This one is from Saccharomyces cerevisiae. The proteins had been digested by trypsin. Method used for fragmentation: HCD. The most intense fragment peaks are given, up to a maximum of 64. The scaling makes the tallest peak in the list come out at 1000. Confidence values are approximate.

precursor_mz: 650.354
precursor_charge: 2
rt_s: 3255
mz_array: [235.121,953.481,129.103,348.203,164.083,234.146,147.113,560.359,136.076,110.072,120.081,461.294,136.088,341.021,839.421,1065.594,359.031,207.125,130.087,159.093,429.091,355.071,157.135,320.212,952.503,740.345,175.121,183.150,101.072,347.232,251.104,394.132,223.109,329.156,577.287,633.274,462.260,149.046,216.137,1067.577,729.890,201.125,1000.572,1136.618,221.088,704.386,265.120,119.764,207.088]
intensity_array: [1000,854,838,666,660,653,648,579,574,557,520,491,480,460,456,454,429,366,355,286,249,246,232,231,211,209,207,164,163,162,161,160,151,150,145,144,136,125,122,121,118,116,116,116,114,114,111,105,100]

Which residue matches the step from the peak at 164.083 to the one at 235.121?
They sit 71.038 apart, and that matches alanine (A) (residue mass 71.037).

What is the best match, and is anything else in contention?
[+26.0157]-HALIVYDDLSK (0.90)

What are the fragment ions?
ion	m/z
imm(H)	110.072
y1-H2O	129.103
y1-NH3	130.087
imm(Y)	136.076
a1	136.088
y1	147.113
b1	164.083
int. LS	201.125
a2	207.125
y2-H2O	216.137
y2	234.146
b2	235.121
a3	320.212
y3	347.232
b3	348.203
b4	461.294
y4	462.260
b5	560.359
y5	577.287
y6	740.345
y7	839.421
y8	952.503
b8	953.481
y9	1065.594
y10	1136.618

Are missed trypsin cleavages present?
There are none.

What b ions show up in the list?
b1, b2, b3, b4, b5 and b8.

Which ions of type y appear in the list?
y1, y2, y3, y4, y5, y6, y7, y8, y9 and y10.